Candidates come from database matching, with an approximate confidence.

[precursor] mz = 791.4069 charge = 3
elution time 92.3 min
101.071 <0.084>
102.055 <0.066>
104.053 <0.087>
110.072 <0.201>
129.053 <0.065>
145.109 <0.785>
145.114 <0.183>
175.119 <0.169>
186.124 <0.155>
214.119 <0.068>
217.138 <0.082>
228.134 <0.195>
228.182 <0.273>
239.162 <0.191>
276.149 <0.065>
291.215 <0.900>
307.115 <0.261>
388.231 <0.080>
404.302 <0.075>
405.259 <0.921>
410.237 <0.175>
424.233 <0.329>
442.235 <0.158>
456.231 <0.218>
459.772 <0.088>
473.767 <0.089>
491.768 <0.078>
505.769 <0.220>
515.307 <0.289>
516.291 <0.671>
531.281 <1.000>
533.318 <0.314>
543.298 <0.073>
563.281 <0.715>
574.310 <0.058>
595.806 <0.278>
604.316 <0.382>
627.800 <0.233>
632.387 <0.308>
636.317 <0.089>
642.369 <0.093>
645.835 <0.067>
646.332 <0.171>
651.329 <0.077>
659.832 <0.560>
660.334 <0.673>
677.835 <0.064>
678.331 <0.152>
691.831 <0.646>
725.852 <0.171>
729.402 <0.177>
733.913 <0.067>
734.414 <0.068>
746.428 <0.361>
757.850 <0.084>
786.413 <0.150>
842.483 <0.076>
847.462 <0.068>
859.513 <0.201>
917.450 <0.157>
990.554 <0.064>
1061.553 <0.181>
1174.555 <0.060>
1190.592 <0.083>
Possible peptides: {"(itraq4)-MSM(ox)K(itraq4)EVDEQMLNVQNK(itraq4)": "likely", "(itraq4)-M(ox)SMK(itraq4)EVDEQMLNVQNK(itraq4)": "long shot"}
Localization is not certain.
Explained peaks for the leading candidate: 101.071 is Imm-Q | 102.055 is Imm-E | 104.053 is Imm-M | 145.109 is intact tag | 186.124 is internal NV-28 | 214.119 is internal NV | 228.134 is internal LN | 276.149 is b_1 | 291.215 is y_1 | 388.231 is y_2-17 | 405.259 is y_2 | 456.231 is b_5^2 | 505.769 is b_6^2 | 515.307 is y_3-18 | 516.291 is y_3-17 | 533.318 is y_3 | 563.281 is b_7^2 | 627.800 is b_8^2 | 632.387 is y_4 | 636.317 is internal SM(ox)K(itraq4)E | 691.831 is b_9^2 | 729.402 is y_5-17 | 746.428 is y_5 | 842.483 is y_6-17 | 847.462 is b_5-64 | 859.513 is y_6 | 990.554 is y_7 | 1061.553 is b_7-64 | 1190.592 is b_8-64

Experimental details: This one is from Mus musculus. The study asks how type I interferon (IFN-α) changes protein phosphorylation in the brain. Primary mouse microglia and astrocytes were treated with IFN-α for 0, 5, 15 and 30 min, and cerebella of transgenic GIFN39 mice with brain-targeted IFN-α production were compared with wild-type mice. Conditions were multiplexed with isobaric labels, and peptides were split into phospho-enriched and non-phosphorylated populations with HILIC fractionation. The sample: material: primary astrocytes; extract: singly phosphorylated peptides; fraction: 2. Enzymatic digestion was performed using trypsin. Measurements were performed with Q Exactive as the instrument.